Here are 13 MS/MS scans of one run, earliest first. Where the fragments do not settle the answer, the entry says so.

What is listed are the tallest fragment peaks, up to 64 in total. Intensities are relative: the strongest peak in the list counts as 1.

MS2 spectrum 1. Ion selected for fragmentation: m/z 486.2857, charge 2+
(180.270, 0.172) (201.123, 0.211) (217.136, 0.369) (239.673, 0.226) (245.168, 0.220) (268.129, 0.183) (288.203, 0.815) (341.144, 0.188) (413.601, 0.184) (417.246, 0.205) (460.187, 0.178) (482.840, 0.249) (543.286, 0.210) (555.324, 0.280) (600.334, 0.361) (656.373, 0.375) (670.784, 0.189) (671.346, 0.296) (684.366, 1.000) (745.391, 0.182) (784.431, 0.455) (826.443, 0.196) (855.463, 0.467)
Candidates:
* VALRDELR (0.85)
* something else (0.15)
Molecular formula: C41H74N14O13 | Monoisotopic mass: 970.5560 Da | Observed mass: 970.557 Da
What each peak is: 288.203 = y2, 417.246 = y3, 555.324 = b5, 656.373 = a6, 671.346 = y5-NH3, 684.366 = b6, 784.431 = y6-NH3, 855.463 = y7-NH3

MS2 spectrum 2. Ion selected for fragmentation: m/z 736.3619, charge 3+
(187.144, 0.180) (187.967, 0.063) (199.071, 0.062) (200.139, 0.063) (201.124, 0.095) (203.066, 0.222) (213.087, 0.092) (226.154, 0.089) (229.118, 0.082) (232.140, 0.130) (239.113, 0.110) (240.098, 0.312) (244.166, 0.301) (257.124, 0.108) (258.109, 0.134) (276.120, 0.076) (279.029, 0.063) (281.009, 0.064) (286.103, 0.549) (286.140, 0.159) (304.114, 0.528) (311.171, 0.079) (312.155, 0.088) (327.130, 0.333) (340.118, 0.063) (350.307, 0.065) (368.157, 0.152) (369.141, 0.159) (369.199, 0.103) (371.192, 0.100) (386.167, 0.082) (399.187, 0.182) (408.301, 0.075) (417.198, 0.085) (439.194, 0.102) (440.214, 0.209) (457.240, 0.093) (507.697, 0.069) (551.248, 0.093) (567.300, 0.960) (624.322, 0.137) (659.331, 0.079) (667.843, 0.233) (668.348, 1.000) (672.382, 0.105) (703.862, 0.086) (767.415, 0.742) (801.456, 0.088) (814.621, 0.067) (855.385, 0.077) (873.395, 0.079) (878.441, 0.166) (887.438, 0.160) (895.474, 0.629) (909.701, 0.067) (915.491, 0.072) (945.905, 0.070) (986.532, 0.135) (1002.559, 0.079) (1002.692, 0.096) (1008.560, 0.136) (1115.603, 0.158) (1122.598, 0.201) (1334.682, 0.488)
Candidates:
* SDTIQQEAPDNLQVTPTHGR (0.99)
Molecular formula: C91H147N29O35 | Monoisotopic mass: 2206.0614 Da | Observed mass: 2206.064 Da
What each peak is: 201.124 = internal VT, 203.066 = b2, 213.087 = internal PD, 232.140 = y2, 239.113 = internal TH, 240.098 = internal QE-H2O, 257.124 = internal QQ, 258.109 = internal QE, 276.120 = a3, 286.103 = b3-H2O, 304.114 = b3, 327.130 = internal PDN, 368.157 = internal QQE-H2O, 369.199 = y3, 386.167 = internal QQE, 399.187 = b4-H2O, 417.198 = b4, 440.214 = internal PDNL, 567.300 = y5, 659.331 = y12-NH3²⁺, 667.843 = y12²⁺, 668.348 = y6, 767.415 = y7, 855.385 = b8-H2O, 873.395 = b8, 878.441 = y8-NH3, 895.474 = y8, 1008.560 = y9, 1122.598 = y10, 1334.682 = y12

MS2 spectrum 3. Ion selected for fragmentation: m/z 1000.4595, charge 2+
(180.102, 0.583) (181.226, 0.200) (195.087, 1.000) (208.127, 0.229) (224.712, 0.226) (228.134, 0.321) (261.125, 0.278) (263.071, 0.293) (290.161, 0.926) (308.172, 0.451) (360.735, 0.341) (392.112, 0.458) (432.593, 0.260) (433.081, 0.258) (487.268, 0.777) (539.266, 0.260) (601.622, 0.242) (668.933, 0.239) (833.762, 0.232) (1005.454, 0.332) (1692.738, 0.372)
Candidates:
* HGIPTFVDDSENNSPGWK (0.60)
* something else (0.40)
Observed mass: 1998.904 Da
What each peak is: 195.087 = b2, 290.161 = b3-H2O, 308.172 = b3, 487.268 = y4, 1692.738 = y15

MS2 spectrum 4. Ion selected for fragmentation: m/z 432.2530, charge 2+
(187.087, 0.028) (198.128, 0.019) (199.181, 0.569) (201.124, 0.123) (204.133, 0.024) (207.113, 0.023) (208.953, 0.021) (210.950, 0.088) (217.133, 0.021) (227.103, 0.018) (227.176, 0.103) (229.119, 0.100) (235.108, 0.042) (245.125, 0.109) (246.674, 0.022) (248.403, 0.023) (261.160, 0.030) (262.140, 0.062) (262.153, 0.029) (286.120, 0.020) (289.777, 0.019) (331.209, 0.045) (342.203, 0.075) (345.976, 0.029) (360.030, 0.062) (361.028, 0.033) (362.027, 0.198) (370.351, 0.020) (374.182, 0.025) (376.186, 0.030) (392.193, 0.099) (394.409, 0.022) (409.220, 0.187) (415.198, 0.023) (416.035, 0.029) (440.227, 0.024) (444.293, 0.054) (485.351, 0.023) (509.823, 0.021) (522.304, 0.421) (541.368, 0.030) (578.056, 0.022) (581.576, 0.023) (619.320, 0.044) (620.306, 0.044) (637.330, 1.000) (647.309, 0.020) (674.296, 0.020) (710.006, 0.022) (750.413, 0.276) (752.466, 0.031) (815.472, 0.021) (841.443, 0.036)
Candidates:
* LLDIFSR (0.99)
Molecular formula: C40H66N10O11 | Monoisotopic mass: 862.4913 Da | Observed mass: 862.491 Da
What each peak is: 199.181 = a2, 201.124 = internal LD-CO, 207.113 = internal FS-CO, 227.176 = b2, 229.119 = internal LD, 235.108 = internal FS, 245.125 = y2-NH3, 261.160 = internal IF, 262.153 = y2, 342.203 = b3, 376.186 = internal DIF, 392.193 = y3-NH3, 409.220 = y3, 522.304 = y4, 619.320 = y5-H2O, 620.306 = y5-NH3, 637.330 = y5, 750.413 = y6
Likely co-fragmented peptide: KSIVLPNVLVGR (3+, m/z 432.28): 331.209 = y3, 444.293 = y4, 541.368 = b5, 752.466 = b7

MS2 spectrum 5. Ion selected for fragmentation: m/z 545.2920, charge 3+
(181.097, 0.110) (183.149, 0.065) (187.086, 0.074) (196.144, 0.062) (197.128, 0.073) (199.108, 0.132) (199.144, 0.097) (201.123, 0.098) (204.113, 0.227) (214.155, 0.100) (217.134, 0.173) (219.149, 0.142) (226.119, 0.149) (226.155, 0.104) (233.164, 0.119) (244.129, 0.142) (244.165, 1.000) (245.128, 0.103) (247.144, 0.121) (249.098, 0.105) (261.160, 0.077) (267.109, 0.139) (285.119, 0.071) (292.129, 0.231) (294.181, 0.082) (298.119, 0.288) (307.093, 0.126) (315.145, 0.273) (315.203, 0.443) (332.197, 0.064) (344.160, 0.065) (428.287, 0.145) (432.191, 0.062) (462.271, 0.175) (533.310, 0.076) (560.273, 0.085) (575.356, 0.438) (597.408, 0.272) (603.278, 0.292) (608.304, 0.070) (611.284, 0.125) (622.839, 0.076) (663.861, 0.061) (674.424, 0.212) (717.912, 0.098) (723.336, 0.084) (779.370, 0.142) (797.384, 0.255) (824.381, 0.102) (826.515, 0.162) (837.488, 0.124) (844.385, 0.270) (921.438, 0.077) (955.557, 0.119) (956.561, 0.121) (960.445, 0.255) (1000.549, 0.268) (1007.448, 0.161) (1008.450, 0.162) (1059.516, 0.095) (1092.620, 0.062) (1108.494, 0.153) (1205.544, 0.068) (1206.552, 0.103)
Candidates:
* SGFVDKYYVFIAPK (0.99)
Molecular formula: C81H116N16O20 | Monoisotopic mass: 1632.8552 Da | Observed mass: 1632.854 Da
What each peak is: 226.155 = y2-H2O, 244.165 = y2, 292.129 = b3, 315.203 = y3, 332.197 = internal FIA, 428.287 = y4, 575.356 = y5, 674.424 = y6, 779.370 = b7-H2O, 797.384 = b7, 837.488 = y7, 960.445 = b8, 1000.549 = y8, 1059.516 = b9
Likely co-fragmented peptide: VVDLLHETQPLVLR (3+, m/z 544.65): 199.144 = b2, 597.408 = y5, 826.515 = y7, 955.557 = y8, 1092.620 = y9

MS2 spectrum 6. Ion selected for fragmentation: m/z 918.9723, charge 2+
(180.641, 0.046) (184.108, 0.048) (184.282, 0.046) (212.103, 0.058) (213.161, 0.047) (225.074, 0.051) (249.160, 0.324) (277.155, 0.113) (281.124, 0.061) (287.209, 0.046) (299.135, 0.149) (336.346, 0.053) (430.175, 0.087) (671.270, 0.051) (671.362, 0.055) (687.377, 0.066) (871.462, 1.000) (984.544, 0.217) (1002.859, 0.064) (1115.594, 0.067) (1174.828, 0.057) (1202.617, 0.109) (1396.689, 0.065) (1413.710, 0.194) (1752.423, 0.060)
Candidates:
* YIFPNSMLPSPSQISR (0.90)
Molecular formula: C83H129N21O24S | Monoisotopic mass: 1835.9240 Da | Observed mass: 1835.930 Da
What each peak is: 184.108 = internal PN-CO, 212.103 = internal PN, 249.160 = a2, 277.155 = b2, 281.124 = internal PNS-H2O, 299.135 = internal PNS, 430.175 = internal PNSM, 687.377 = y6, 871.462 = y8, 984.544 = y9, 1115.594 = y10, 1202.617 = y11, 1396.689 = y13-NH3, 1413.710 = y13

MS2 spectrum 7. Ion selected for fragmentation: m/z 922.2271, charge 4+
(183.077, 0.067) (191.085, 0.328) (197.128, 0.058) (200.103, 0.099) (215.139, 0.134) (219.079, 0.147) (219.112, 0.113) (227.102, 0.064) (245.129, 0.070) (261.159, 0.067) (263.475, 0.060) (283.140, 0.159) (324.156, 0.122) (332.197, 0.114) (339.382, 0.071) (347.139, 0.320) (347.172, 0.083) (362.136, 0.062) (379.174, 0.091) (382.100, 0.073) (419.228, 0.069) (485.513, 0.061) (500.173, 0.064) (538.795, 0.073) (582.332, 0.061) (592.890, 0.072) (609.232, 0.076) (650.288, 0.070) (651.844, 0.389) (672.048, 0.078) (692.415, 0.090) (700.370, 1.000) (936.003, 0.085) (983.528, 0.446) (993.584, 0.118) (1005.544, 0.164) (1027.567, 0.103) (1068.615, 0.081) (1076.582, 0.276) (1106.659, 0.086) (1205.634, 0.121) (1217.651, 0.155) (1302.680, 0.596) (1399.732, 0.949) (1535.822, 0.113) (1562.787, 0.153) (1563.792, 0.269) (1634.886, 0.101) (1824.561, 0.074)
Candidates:
* M[Oxidation]AQFDYLINRPLTVQAFVYPPEAGQQKEIFR (0.90)
Molecular formula: C170H257N43O47S | Monoisotopic mass: 3684.8763 Da | Observed mass: 3684.879 Da
What each peak is: 191.085 = a2, 197.128 = internal LT-H2O, 200.103 = internal AQ, 215.139 = internal LT, 219.079 = b2, 219.112 = internal AF, 227.102 = internal PE, 261.159 = internal IF, 283.140 = b3-CH4SO, 324.156 = internal PPE, 347.139 = b3, 347.172 = internal AQF, 538.795 = y9²⁺, 609.232 = b5, 651.844 = y11²⁺, 692.415 = y5, 700.370 = y12²⁺, 1005.544 = y8, 1076.582 = y9, 1205.634 = y10, 1302.680 = y11, 1399.732 = y12, 1562.787 = y13, 1563.792 = y13+i

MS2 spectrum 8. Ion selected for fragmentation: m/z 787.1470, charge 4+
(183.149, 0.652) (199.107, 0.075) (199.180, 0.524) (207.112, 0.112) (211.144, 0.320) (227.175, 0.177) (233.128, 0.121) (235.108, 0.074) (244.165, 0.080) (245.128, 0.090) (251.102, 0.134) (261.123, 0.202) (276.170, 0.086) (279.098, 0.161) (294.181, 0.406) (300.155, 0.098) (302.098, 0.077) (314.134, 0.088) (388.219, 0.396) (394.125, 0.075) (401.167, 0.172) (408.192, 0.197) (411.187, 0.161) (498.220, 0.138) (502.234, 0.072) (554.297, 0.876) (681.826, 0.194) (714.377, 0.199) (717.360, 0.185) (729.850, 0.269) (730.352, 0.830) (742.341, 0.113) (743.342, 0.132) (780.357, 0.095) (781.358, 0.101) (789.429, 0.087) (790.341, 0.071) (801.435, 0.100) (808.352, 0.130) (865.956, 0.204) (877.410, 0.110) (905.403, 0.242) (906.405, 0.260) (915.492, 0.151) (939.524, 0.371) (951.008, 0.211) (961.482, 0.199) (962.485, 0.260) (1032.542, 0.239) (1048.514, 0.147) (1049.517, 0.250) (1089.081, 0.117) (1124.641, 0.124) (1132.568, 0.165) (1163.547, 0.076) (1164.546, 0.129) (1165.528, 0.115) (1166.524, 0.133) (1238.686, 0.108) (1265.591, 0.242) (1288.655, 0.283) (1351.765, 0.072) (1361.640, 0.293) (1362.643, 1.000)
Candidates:
* LIYDYDDALYAVESYLNGKPKPTQPGSK (0.90)
Molecular formula: C144H217N33O46 | Monoisotopic mass: 3144.5655 Da | Observed mass: 3144.559 Da
What each peak is: 199.180 = a2, 227.175 = b2, 300.155 = internal DAL, 302.098 = internal DDA, 388.219 = y4, 394.125 = internal DYD, 714.377 = y7, 801.435 = y15²⁺, 865.956 = y16²⁺, 915.492 = y17²⁺, 939.524 = y9, 951.008 = y18²⁺, 1032.542 = y19²⁺, 1089.081 = y20²⁺, 1124.641 = y11, 1238.686 = y12, 1351.765 = y13

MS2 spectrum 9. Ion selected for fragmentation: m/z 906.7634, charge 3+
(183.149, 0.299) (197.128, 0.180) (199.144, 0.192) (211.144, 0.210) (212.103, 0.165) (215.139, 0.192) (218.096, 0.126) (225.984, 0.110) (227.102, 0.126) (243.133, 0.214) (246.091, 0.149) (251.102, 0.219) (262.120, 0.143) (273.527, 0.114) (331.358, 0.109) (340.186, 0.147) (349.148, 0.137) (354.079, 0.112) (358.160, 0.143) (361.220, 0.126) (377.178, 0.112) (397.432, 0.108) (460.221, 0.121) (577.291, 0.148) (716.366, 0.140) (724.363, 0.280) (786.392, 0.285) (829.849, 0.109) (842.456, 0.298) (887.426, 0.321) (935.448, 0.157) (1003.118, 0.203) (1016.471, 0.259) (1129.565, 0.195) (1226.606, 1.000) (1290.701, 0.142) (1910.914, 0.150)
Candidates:
* TMGVDQAVNYANDLPLEYFSEVSR (0.90)
Molecular formula: C119H180N30O41S | Monoisotopic mass: 2717.2643 Da | Observed mass: 2717.268 Da
What each peak is: 262.120 = a3, 340.186 = internal PLE, 349.148 = internal NYA, 361.220 = y3, 577.291 = y5, 724.363 = y6, 887.426 = y7, 1016.471 = y8, 1226.606 = y10

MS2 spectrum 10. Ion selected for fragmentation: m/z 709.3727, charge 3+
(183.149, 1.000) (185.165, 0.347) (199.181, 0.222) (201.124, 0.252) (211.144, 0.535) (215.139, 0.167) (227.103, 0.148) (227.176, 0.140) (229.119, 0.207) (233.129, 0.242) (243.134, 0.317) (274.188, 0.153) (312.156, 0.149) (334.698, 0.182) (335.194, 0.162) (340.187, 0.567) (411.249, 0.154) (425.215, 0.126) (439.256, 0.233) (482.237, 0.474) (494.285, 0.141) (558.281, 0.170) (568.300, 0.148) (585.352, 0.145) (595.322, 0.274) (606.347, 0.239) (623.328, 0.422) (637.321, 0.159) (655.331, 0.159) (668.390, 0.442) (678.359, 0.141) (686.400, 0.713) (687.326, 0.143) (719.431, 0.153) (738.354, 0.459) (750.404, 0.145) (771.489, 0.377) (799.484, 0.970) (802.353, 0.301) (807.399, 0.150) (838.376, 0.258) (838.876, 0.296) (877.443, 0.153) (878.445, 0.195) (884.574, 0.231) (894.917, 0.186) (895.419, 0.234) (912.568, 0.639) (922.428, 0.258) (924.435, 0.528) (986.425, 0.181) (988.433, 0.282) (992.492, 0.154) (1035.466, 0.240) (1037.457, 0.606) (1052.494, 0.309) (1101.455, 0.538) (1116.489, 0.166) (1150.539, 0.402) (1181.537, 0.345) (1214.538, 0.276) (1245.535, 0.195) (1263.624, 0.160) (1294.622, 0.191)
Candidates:
* RLPAFTILLDDEM[Oxidation]LGSYR (0.99)
Molecular formula: C95H152N24O29S | Monoisotopic mass: 2125.0878 Da | Observed mass: 2125.096 Da
What each peak is: 334.698 = b6-H2O²⁺, 335.194 = b6-NH3²⁺, 425.215 = y3, 482.237 = y4, 585.352 = b5, 595.322 = y5, 668.390 = b6-H2O, 678.359 = y6-CH4SO, 686.400 = b6, 771.489 = a7, 799.484 = b7, 807.399 = y7-CH4SO, 884.574 = a8, 912.568 = b8, 922.428 = y8-CH4SO, 986.425 = y8, 1037.457 = y9-CH4SO, 1101.455 = y9, 1150.539 = y10-CH4SO, 1214.538 = y10, 1263.624 = y11-CH4SO

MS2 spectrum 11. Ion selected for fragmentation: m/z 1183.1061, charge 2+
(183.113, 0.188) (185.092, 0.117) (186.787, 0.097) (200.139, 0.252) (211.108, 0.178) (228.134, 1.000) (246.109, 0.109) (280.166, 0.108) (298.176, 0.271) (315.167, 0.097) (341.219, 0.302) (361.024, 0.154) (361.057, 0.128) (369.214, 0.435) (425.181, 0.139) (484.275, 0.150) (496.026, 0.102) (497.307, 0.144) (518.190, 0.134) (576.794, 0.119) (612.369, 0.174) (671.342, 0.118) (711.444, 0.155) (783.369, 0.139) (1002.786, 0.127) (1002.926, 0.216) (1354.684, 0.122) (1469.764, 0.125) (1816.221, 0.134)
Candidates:
* LNISGTFYNIDDWTLKPSIAP (0.90)
Molecular formula: C110H165N25O33 | Monoisotopic mass: 2364.2002 Da | Observed mass: 2364.198 Da
What each peak is: 185.092 = internal PS, 200.139 = a2, 211.108 = b2-NH3, 228.134 = b2, 246.109 = internal SGT, 280.166 = internal PSI-H2O, 298.176 = internal PSI, 315.167 = internal NIS, 341.219 = b3, 369.214 = y4-H2O, 425.181 = internal FYN, 484.275 = y5, 518.190 = internal DDWT, 612.369 = y6, 1469.764 = y13

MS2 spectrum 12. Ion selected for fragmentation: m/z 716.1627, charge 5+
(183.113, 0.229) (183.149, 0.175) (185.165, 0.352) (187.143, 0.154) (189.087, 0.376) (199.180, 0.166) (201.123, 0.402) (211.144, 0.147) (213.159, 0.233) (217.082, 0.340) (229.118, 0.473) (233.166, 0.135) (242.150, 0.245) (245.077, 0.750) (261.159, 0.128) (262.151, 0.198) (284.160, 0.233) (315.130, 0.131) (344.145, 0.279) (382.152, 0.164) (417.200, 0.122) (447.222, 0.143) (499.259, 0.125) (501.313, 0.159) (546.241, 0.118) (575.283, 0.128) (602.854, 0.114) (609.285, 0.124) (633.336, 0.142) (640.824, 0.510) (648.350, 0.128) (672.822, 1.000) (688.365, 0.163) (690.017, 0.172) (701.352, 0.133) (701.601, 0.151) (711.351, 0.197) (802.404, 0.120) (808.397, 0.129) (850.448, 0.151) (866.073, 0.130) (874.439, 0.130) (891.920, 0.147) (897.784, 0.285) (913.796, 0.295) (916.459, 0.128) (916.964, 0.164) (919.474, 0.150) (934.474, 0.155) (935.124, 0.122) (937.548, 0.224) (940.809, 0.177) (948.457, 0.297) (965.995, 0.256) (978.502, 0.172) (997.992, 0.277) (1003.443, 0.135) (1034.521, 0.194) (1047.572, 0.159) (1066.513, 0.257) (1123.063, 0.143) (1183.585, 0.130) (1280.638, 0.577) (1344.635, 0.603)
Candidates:
* STLDEVLQADFLLHVIDVSHPGFEEHM[Oxidation]QVVR (0.90)
Molecular formula: C159H246N42O50S | Monoisotopic mass: 3575.7719 Da | Observed mass: 3575.777 Da
What each peak is: 189.087 = b2, 284.160 = b3-H2O, 315.130 = internal QAD, 344.145 = internal DEV, 417.200 = b4, 447.222 = internal ADFL, 501.313 = y4, 546.241 = b5, 640.824 = y11-CH4SO²⁺, 648.350 = y5, 672.822 = y11²⁺, 711.351 = y18³⁺, 850.448 = y7-CH4SO, 891.920 = y15²⁺, 897.784 = y23³⁺, 916.459 = y16-CH4SO²⁺, 916.964 = y16-CH4SO²⁺+i, 948.457 = y16²⁺, 965.995 = y17-CH4SO²⁺, 997.992 = y17²⁺, 1034.521 = y18-CH4SO²⁺, 1066.513 = y18²⁺, 1123.063 = y19²⁺, 1183.585 = y10-CH4SO, 1280.638 = y11-CH4SO, 1344.635 = y11

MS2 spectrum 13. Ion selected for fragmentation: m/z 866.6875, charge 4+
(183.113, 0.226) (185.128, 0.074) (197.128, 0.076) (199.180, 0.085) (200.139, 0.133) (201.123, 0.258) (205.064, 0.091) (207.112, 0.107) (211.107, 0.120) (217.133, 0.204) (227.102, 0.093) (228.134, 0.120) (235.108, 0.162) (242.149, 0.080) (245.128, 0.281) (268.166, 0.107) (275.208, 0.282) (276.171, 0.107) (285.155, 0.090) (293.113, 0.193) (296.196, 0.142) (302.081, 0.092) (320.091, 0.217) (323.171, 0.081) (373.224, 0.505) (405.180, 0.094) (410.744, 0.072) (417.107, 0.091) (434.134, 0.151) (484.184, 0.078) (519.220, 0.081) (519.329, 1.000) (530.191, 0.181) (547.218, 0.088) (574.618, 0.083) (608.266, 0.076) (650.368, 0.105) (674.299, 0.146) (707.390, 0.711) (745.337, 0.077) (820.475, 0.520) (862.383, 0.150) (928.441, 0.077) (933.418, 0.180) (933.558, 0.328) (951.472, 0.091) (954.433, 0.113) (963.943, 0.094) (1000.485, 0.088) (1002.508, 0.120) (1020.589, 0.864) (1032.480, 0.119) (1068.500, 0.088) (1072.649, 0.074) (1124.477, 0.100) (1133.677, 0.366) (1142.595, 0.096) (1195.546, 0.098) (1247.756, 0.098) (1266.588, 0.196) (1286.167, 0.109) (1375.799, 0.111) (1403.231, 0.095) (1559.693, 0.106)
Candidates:
* INGM[Oxidation]DISFVTSAKTDEEAYELLSLLGMPFKK (0.90)
Molecular formula: C155H247N35O50S2 | Monoisotopic mass: 3462.7302 Da | Observed mass: 3462.721 Da
What each peak is: 183.113 = internal IS-H2O, 200.139 = a2, 201.123 = internal IS, 205.064 = internal GM[Oxidation], 207.112 = internal SF-CO, 211.107 = b2-NH3, 217.133 = internal PF-CO, 228.134 = b2, 235.108 = internal SF, 245.128 = internal PF, 275.208 = y2, 276.171 = internal FK, 285.155 = b3, 293.113 = internal YE, 320.091 = internal GM[Oxidation]D, 373.224 = internal PFK, 410.744 = y7²⁺, 434.134 = internal NGM[Oxidation]D, 519.220 = a5, 519.329 = y4, 530.191 = b5-NH3, 547.218 = b5, 650.368 = y5, 707.390 = y6, 820.475 = y7, 933.558 = y8, 954.433 = b18-H2O²⁺, 1020.589 = y9, 1133.677 = y10, 1375.799 = y12

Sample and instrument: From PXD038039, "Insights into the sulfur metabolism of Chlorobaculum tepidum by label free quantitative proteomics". Sample source (organism): Chlorobaculum tepidum TLS. Conditions of this sample: material: whole cell lysate; time: 40 hours post incubation. Protease: trypsin. Ion dissociation was performed by HCD.